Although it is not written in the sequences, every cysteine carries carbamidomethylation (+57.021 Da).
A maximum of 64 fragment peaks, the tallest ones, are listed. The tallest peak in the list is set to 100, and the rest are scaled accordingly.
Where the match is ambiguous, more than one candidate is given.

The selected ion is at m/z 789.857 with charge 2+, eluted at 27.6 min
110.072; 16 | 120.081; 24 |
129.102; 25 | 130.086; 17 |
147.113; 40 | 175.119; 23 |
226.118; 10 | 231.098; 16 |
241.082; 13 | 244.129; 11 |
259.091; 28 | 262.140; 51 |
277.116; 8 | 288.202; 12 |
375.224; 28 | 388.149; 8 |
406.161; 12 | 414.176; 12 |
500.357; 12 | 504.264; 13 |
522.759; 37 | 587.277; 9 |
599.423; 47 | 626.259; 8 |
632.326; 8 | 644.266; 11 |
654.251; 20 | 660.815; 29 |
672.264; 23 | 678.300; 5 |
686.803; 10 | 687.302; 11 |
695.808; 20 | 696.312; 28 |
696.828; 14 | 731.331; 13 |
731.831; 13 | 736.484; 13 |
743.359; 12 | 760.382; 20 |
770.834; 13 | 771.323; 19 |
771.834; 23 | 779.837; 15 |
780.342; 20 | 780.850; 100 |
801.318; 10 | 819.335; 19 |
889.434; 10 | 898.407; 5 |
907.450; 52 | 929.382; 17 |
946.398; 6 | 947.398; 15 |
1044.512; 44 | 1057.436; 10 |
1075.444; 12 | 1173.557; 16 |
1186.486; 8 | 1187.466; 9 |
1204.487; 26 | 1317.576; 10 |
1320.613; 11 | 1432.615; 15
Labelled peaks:
  110.072 H immonium
  120.081 F immonium
  129.102 y1-H2O
  130.086 y1-NH3
  147.113 y1
  231.098 a2
  241.082 b2-H2O
  244.129 y2-H2O
  259.091 b2
  262.140 y2
  277.116 internal EF
  375.224 y3
  388.149 b3-H2O
  406.161 b3
  414.176 internal FEH
  504.264 y4
  522.759 y8++
  587.277 y9++
  632.326 y5
  644.266 a5
  654.251 b5-H2O
  660.815 y10++
  672.264 b5
  743.359 y6-NH3
  760.382 y6
  780.850 p-H2O++
  801.318 b6-H2O
  819.335 b6
  889.434 y7-H2O
  907.450 y7
  929.382 b7-H2O
  947.398 b7
  1044.512 y8
  1057.436 b8-H2O
  1075.444 b8
  1173.557 y9
  1186.486 b9-H2O
  1187.466 b9-NH3
  1204.487 b9
  1317.576 b10
  1320.613 y10
  1432.615 b11
Ranked matches: {"EEFEHFQQELDK": "almost certain"}
PTMs: none
Elemental formula: C70H99N17O25
Monoisotopic mass: 1577.6998 Da
Precursor neutral mass: 1577.699 Da

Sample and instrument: Organism(s): Homo sapiens. Sample conditions: run type: fraction series; strain: Hep3B; material: cells; health: hepatocellular carcinoma; method: Q Exactive, data-dependent LC-MS/MS; fraction: fraction 17. Ions fragmented via HCD.